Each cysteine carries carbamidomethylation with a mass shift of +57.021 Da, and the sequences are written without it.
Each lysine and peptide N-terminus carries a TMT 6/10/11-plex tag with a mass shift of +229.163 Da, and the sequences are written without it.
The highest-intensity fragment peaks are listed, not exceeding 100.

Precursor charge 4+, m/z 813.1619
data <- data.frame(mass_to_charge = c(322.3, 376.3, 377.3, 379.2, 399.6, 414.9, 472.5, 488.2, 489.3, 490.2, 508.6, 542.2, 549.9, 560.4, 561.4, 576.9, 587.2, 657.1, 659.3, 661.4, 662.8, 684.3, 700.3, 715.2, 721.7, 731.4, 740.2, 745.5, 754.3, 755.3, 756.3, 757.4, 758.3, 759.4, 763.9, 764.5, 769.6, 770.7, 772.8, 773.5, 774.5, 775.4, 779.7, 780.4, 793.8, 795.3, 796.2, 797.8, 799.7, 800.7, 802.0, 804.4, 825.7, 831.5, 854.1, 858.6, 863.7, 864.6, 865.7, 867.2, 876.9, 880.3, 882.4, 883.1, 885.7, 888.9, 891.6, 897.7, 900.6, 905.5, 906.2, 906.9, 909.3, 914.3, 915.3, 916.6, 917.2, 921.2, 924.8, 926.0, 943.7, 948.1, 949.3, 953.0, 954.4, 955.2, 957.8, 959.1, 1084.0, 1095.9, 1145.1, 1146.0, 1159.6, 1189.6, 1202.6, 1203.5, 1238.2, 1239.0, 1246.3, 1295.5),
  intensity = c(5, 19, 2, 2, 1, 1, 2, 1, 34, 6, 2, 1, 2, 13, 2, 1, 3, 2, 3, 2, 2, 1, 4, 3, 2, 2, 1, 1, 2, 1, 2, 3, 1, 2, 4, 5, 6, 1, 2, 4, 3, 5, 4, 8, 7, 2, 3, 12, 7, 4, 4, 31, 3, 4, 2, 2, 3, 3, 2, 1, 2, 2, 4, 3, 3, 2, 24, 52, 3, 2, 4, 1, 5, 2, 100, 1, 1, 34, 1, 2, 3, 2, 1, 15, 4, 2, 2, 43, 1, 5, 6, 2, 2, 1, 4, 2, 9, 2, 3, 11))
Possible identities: {"EQLQSVTTNSGYTRLS[Phospho]DVDANTAIK": "possible", "EQLQSVTTNSGYT[Phospho]RLSDVDANTAIK": "unlikely", "EQLQSVTTNS[Phospho]GYTRLSDVDANTAIK": "unlikely", "EQLQS[Phospho]VTTNSGYTRLSDVDANTAIK": "unlikely"}
Positional isomers that this scan does not fully resolve.
From protein: TP53-binding protein 1 (TP53BP1, Q12888)
Neutral mass: 3248.618 Da
Identified fragments under the best match: 376.3 is y1; 377.3 is y1 13C; 489.3 is y2; 490.2 is y2 13C; 560.4 is y3; 561.4 is y3 13C; 661.4 is y4; 775.4 is y5; 797.8 is y12-H2O^2 or y12-NH3^2; 954.4 is b15^2; 1145.1 is b18^2; 1238.2 is b20^2; 1246.3 is b21-H3PO4^2; 1295.5 is b21^2

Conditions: organism=Homo sapiens. Sample conditions: strain: HEK293T; material: cells; extract: phosphopeptide enrichment (Fe-NTA); fraction: 6. Cleaved with trypsin. Fragmentation was carried out by CID, with Orbitrap Fusion Lumos as the instrument. The fragment scans are low resolution (about ±0.5 m/z).